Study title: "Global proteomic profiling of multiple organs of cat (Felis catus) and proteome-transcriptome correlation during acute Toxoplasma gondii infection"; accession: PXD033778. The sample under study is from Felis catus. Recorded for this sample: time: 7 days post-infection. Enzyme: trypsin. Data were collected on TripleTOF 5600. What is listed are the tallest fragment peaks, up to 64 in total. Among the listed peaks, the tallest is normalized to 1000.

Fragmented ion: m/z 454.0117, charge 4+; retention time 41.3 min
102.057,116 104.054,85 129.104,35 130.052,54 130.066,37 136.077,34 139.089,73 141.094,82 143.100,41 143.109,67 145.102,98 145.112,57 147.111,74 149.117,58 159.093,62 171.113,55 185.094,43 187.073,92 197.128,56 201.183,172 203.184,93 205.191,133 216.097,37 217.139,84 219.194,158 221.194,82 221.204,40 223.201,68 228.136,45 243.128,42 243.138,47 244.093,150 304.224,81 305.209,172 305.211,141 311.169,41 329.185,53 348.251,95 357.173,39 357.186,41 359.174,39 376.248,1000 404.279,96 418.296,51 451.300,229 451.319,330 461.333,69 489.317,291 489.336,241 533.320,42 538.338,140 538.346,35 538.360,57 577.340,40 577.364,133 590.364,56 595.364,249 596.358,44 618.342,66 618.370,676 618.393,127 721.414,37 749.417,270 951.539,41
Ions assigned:
  451.319 y1 +K(+304.21)
  538.346 y2 +S
  595.364 y3 +G
  951.539 y7
  376.248 b1 +(+304.21)-A
  489.336 b2 +I
  618.370 b3 +E
  749.417 b4 +M
  577.364 y3-H2O
  348.251 a1
  461.333 a2
  171.113 int(LG)
  244.093 int(GGE)
  357.173 int(LGGE)
  359.174 int(MLGG)
  104.054 Imm-M
  305.211 whole tag
Best candidate: (+304.21)-AIEMLGGELGSK(+304.21) - 99%
PTMs: an iTRAQ 8-plex tag on the N-terminus and an iTRAQ 8-plex tag on K12 | Elemental formula: C65[13C]14H137N19[15N]2O24S | Calculated mass: 1812.0276 Da | Bonds covered: 8 of 11 | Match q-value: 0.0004